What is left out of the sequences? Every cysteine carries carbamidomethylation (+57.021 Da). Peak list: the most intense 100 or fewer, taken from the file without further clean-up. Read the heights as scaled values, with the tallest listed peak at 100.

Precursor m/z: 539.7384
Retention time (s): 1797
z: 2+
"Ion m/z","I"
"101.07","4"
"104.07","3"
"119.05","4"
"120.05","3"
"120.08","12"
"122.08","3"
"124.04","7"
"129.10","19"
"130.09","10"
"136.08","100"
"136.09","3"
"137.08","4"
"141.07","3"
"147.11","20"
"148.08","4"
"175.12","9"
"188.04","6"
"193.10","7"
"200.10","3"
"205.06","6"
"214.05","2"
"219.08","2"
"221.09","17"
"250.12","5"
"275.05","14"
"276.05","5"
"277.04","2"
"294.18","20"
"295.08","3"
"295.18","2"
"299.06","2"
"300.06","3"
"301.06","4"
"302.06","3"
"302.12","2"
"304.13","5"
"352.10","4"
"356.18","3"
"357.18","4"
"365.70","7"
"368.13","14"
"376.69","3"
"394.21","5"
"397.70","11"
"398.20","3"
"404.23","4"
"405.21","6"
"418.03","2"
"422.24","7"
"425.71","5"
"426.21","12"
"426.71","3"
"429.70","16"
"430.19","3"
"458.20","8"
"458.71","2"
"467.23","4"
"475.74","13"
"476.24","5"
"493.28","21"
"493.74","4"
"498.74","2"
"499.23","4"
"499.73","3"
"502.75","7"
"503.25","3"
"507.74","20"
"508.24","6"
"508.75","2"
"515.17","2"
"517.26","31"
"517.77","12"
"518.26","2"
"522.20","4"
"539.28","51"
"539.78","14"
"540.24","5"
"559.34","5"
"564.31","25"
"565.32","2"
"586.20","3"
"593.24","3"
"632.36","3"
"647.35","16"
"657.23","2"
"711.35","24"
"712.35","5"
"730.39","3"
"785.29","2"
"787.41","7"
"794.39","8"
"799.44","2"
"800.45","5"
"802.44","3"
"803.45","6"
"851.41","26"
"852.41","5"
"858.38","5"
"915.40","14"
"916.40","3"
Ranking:
1) YGM[Oxidation]M[Oxidation]AAQFK 99%
Modified residues: oxidation on M3 and oxidation on M4
Calculated mass: 1077.4623 Da
Precursor mass error: -0.1 ppm
Matched intensity: 63%
Residues whose order the peaks leave open: none
Peak assignments: 147.11 y1+ | 294.18 y2+ | 422.24 y3+ | 493.28 y4+ | 564.31 y5+ | 711.35 y6+ | 356.18 y6++ | 858.38 y7+ | 429.70 y7++ | 915.40 y8+ | 458.20 y8++ | 221.09 b2+ | 368.13 b3+ | 515.17 b4+ | 586.20 b5+ | 657.23 b6+ | 785.29 b7+ | 129.10 y1-H2O+ | 130.09 y1-NH3+ | 404.23 y3-H2O+ | 405.21 y3-NH3+ | 647.35 y6-CH4SO+ | 794.39 y7-CH4SO+ | 397.70 y7-CH4SO++ | 851.41 y8-CH4SO+ | 426.21 y8-CH4SO++ | 304.13 b3-CH4SO+ | 522.20 b5-CH4SO+ | 593.24 b6-CH4SO+ | 193.10 a2+ | 507.74 prec-CH4SO++ | 200.10 internal AQ | 205.06 internal GM[Oxidation] | 219.08 internal M[Oxidation]A | 295.08 internal M[Oxidation]M[Oxidation] | 352.10 internal GM[Oxidation]M[Oxidation] | 101.07 imm. Q | 120.08 imm. F | 136.08 imm. Y | 137.08 imm. Y M+1 | 295.18 y2+ M+1 | 398.20 y7-CH4SO++ M+1 | 426.71 y8-CH4SO++ M+1 | 430.19 y7++ M+1 | 508.24 prec-CH4SO++ M+1 | 508.75 prec-CH4SO++ M+2 | 565.32 y5+ M+1 | 712.35 y6+ M+1 | 852.41 y8-CH4SO+ M+1 | 916.40 y8+ M+1

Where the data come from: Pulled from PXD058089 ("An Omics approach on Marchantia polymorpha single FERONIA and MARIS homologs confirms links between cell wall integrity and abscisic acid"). Sample: Marchantia polymorpha. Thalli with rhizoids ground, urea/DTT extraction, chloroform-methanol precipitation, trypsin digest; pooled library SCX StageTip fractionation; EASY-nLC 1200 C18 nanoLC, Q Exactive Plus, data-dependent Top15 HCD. The protein sample was treated with trypsin for digestion. Run on Q Exactive Plus, fragmented with HCD.